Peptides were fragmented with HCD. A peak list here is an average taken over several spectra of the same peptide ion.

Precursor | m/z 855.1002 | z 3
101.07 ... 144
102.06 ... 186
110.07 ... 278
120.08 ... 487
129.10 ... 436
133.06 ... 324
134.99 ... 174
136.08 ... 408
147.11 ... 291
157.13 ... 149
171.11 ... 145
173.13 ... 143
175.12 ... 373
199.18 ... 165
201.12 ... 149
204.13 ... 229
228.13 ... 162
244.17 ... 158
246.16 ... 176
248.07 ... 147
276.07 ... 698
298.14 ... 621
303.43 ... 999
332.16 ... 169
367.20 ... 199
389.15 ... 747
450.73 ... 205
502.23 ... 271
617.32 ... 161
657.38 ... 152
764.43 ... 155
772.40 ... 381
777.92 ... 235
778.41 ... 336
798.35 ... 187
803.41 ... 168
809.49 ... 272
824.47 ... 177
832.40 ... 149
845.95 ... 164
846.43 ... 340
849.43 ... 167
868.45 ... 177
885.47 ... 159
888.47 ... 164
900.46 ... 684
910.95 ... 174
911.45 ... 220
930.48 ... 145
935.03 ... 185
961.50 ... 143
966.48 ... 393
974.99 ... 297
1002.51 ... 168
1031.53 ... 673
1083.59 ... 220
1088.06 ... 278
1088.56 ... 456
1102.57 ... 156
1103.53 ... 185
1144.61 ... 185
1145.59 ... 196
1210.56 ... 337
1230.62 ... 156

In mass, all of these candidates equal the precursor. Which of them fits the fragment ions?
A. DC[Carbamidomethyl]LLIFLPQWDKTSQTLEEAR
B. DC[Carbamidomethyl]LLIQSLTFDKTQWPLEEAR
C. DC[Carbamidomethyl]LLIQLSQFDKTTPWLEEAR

C = DC[Carbamidomethyl]LLIQLSQFDKTTPWLEEAR. b and y ions that find a matching peak: 11 for A, 14 for B and 17 for C.

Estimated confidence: almost certain
Assigned peaks:
101.07	imm Q
102.06	imm E
120.08	imm F
175.12	y1+
246.16	y2+
248.07	a2+
276.07	b2+
389.15	b3+
450.73	y7++
502.23	b4+
617.32	y5+
803.41	y6+
832.40	b14++
849.43	precursor-NH3+++
900.46	y7+
910.95	y15++
911.45	y15++ isotope
966.48	y16-NH3++
974.99	y16++
1031.53	y17++
1088.06	y18++
1088.56	y18++ isotope
1102.57	y9+
1144.61	y19++
1230.62	y10+